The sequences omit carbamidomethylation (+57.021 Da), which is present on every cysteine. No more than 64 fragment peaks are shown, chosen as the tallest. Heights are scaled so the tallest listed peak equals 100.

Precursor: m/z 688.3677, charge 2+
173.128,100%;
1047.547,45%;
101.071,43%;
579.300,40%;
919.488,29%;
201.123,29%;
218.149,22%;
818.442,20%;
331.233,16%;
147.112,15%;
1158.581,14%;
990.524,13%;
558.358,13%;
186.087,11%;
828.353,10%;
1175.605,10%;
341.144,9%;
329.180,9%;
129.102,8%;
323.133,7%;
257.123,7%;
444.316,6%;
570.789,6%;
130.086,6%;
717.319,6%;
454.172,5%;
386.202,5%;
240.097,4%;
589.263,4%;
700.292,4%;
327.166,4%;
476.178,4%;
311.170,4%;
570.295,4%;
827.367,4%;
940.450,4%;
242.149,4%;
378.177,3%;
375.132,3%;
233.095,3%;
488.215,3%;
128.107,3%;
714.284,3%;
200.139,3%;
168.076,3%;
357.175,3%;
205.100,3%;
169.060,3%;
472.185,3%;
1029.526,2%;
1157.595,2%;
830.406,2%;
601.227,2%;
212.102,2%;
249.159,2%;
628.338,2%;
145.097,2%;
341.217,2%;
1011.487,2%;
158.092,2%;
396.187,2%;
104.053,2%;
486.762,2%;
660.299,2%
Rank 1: SIQGATMENILAK
Chance of being right: 0.99
Modifications: none
Intensity explained: 82%
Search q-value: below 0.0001
Protein: Large ribosomal subunit protein eL24 (LOC116303605, A0A6P8IQ63)
Measured neutral mass: 1374.721 Da
Order not shown by the fragments: S1-I2, M7-E8
Peak annotations: 173.128 a2, 1047.547 y10, 101.071 imm(Q), 579.300 y11-H2O++, 919.488 y8, 201.123 b2, 218.149 y2, 818.442 y7, 331.233 y3, 147.112 y1, 1158.581 b11, 990.524 y9, 558.358 y5, 186.087 int QG, 1175.605 y11, 329.180 b3, 129.102 y1-H2O, 257.123 int QGA, 444.316 y4, 130.086 y1-NH3, 386.202 b4, 476.178 int TMEN, 311.170 b3-H2O, 242.149 int IQ, 375.132 int MEN, 233.095 int TM, 488.215 int MENI, 200.139 y2-H2O, 357.175 int ENI, 205.100 int TM-CO, 1157.595 y11-H2O, 341.217 int NIL, 158.092 int QG-CO, 104.053 imm(M), 486.762 y9-H2O++

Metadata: The sample was taken from Actinia fragacea. Sample details: material: nematocysts; extract: SDT buffer protein extract, trypsin digest. Enzymatic digestion was performed using trypsin. The instrument used was Q Exactive HF.